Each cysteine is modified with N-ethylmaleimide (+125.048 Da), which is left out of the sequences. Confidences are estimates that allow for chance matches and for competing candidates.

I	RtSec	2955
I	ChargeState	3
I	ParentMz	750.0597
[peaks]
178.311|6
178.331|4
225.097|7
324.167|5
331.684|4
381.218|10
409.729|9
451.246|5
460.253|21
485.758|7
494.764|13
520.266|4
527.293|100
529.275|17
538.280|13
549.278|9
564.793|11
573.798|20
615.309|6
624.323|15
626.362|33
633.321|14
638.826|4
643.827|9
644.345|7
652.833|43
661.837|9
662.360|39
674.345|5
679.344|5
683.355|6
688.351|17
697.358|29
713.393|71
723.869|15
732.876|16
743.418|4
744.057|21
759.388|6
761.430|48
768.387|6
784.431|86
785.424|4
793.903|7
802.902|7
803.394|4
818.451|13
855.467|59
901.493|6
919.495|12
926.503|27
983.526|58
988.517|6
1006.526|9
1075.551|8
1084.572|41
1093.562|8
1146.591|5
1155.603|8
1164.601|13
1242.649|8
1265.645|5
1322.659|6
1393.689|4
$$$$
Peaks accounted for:
* 527.293 = y5
* 626.362 = y6
* 713.393 = y7
* 784.431 = y8
* 855.467 = y9
* 926.503 = y10
* 983.526 = y11
* 1084.572 = y12
* 1155.603 = y13
* 1242.649 = y14
* 793.903 = y18++
* 225.097 = b2
* 324.167 = b3
* 549.278 = b6
* 662.360 = b7
* 331.684 = b7++
* 761.430 = b8
* 381.218 = b8++
* 818.451 = b9
* 409.729 = b9++
* 919.495 = b10
* 460.253 = b10++
* 1006.526 = b11
* 1093.562 = b12
* 1164.601 = b13
* 1265.645 = b14
* 633.321 = b14++
* 1322.659 = b15
* 661.837 = b15++
* 697.358 = b16++
* 732.876 = b17++
* 768.387 = b18++
* 644.345 = b7-H2O
* 743.418 = b8-H2O
* 901.493 = b10-H2O
* 451.246 = b10-H2O++
* 988.517 = b11-H2O
* 494.764 = b11-H2O++
* 1075.551 = b12-H2O
* 538.280 = b12-H2O++
* 1146.591 = b13-H2O
* 573.798 = b13-H2O++
* 624.323 = b14-H2O++
* 652.833 = b15-H2O++
* 688.351 = b16-H2O++
* 723.869 = b17-H2O++
* 759.388 = b18-H2O++
* 802.902 = b19-H2O++
* 744.057 = parent-H2O+++
Candidate: HSVGPALVGTSSATGAAASVPTGPR, high, 99%
Modifications: none
Calculated monoisotopic mass: 2247.1608 Da
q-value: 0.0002
Observed mass: 2247.157 Da
Residues whose order the peaks leave open: H1-S2, G4-A6, P21-R25

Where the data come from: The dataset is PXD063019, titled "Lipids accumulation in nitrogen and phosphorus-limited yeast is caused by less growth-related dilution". The study covers Yarrowia lipolytica and Rhodotorula toruloides. Proteolytic enzyme: trypsin. Fragmentation was carried out by HCD.